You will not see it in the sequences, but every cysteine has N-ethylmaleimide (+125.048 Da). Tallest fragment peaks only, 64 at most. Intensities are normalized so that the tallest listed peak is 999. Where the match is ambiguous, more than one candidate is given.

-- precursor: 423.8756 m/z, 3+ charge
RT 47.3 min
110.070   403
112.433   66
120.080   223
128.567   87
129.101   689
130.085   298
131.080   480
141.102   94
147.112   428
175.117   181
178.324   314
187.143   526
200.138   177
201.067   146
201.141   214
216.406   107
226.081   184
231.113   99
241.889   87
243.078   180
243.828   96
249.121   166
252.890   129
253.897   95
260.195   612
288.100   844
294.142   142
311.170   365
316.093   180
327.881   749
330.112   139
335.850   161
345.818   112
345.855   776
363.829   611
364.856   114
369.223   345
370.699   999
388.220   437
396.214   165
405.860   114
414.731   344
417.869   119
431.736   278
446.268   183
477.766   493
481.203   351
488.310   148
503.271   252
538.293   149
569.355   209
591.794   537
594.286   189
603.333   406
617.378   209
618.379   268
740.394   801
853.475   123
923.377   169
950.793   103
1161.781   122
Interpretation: SCTIHDVELK
Certainty: 99%
Other candidates: none in contention
Elemental formula: C54H88N14O19S; Calculated mass: 1268.6071 Da; Precursor mass error: -1.7 ppm; Matched intensity: 42%; Backbone bonds with an ion: 8 of 9; Precursor neutral mass: 1268.605 Da; Residues the ladder does not order: V7-E8
Peak labels: 147.112 (y1), 260.195 (y2), 488.310 (y4), 603.333 (y5), 740.394 (y6), 370.699 (y6++), 853.475 (y7), 477.766 (y8++), 591.794 (y9++), 316.093 (b2), 129.101 (y1-H2O), 130.085 (y1-NH3), 288.100 (a2), 417.869 (parent-H2O+++), 481.203 (internal-HDVE), 110.070 (Imm-H)

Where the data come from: The study covers Yarrowia lipolytica and Rhodotorula toruloides. Conditions of this sample: strain: IFO0880; material: cells; method: label-free data-dependent acquisition, Orbitrap Fusion Lumos. Digestion enzyme: trypsin. Note that fragmentation was by HCD.